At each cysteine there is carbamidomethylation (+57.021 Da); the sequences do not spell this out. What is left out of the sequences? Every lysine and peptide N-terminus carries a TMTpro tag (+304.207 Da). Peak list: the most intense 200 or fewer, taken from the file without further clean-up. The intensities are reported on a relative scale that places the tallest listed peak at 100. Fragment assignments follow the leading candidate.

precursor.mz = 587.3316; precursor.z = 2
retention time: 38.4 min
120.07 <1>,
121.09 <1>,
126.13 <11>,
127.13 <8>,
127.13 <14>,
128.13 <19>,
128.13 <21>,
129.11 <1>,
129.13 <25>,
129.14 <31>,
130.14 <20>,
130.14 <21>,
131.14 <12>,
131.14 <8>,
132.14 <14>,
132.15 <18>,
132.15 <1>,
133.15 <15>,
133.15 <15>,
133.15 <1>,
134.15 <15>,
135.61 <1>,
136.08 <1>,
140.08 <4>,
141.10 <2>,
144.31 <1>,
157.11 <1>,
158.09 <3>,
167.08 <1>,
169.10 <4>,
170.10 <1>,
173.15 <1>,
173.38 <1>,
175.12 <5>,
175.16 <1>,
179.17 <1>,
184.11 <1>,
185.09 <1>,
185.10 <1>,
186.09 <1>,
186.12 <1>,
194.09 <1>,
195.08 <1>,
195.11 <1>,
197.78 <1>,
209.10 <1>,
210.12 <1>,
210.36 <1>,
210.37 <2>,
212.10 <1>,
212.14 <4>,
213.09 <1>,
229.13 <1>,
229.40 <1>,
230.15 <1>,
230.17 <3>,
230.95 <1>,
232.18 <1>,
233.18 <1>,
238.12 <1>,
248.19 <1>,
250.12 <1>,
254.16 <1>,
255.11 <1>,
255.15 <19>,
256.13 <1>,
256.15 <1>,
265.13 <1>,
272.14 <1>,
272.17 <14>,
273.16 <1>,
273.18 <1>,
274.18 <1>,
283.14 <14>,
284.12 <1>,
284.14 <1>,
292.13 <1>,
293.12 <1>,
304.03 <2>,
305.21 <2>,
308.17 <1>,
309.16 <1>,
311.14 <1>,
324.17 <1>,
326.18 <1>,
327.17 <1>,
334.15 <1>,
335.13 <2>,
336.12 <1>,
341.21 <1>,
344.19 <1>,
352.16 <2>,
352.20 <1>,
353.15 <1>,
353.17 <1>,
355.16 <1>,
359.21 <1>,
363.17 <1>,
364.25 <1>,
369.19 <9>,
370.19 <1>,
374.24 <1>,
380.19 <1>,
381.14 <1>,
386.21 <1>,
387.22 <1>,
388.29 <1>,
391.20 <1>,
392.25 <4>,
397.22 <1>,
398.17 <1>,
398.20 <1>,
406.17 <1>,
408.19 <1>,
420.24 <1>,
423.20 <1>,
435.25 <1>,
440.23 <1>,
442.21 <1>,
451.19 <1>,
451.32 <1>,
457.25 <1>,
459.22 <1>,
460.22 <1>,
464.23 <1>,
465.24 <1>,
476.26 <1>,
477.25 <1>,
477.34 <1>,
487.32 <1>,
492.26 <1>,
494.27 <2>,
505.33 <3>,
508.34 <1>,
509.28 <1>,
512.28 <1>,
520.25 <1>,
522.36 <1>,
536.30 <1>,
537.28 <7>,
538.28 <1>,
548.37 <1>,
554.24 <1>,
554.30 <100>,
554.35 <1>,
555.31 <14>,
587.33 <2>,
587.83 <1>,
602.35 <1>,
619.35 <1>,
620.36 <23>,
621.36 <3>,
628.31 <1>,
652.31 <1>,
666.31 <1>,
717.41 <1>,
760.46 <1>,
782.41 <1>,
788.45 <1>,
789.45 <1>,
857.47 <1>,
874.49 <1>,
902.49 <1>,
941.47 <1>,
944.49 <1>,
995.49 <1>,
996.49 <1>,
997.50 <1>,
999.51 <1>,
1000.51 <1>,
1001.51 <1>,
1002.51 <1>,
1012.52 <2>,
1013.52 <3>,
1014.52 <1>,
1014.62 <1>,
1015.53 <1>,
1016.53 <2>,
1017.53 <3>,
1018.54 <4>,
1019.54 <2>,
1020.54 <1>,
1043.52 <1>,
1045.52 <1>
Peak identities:
ion	m/z
y1	175.12
y2	272.17
y3	386.21
y4	457.25
y4++	229.13
y5	554.30
y7	782.41
b1	392.25
b2	505.33
b3	620.36
b4	717.41
b5	788.45
b6	902.49
y1-H2O	157.11
y1-NH3	158.09
y2-H2O	254.16
y2-NH3	255.15
y3-NH3	369.19
y4-NH3	440.23
y5-NH3	537.28
y6-NH3	652.31
b2-H2O	487.32
b3-H2O	602.35
a1	364.25
a2	477.34
a5	760.46
a6	874.49
precursor++	587.33
int(PA-CO)	141.10
int(PA)	169.10
int(NP-CO)	184.11
int(DP-CO)	185.09
int(AN)	186.09
int(NP)	212.10
int(DP)	213.09
int(PAN)	283.14
int(DPA)	284.12
int(PANP)	380.19
int(DPAN)	398.17
immonium R	129.11
whole tag	305.21
reporter ion	126.13
reporter ion	127.13
reporter ion	127.13
reporter ion	128.13
reporter ion	128.13
reporter ion	129.13
reporter ion	129.14
reporter ion	130.14
reporter ion	130.14
reporter ion	131.14
reporter ion	131.14
reporter ion	132.14
reporter ion	132.15
reporter ion	132.15
reporter ion	133.15
reporter ion	133.15
reporter ion	133.15
reporter ion	134.15
int(PA) M+1	170.10
y2-NH3 M+1	256.15
y2 M+1	273.18
y2 M+2	274.18
int(PAN) M+1	284.14
y3-NH3 M+1	370.19
y3 M+1	387.22
y5-NH3 M+1	538.28
y5 M+1	555.31
precursor++ M+1	587.83
b3 M+1	621.36
b5 M+1	789.45
Candidates:
#1 SLDPANPR	firm
Mods: only the fixed ones
Explained intensity: 86%
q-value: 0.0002
Protein: Cytochrome P450 2C23 (Cyp2c23, P24470)
Residues: 258-265
Species: Rattus norvegicus
Precursor neutral mass: 1172.649 Da

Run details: Origin (species): Rattus norvegicus. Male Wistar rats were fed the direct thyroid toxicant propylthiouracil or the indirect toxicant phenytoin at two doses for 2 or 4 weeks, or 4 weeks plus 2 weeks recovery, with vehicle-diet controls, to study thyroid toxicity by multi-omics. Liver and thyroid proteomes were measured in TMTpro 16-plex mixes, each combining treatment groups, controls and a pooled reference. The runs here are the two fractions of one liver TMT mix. Conditions of this sample: strain: Wistar (RjHan:WI), male; material: liver; fraction: 1. Proteins were digested with trypsin. Spectra were acquired by HCD fragmentation; the instrument was Q Exactive HF.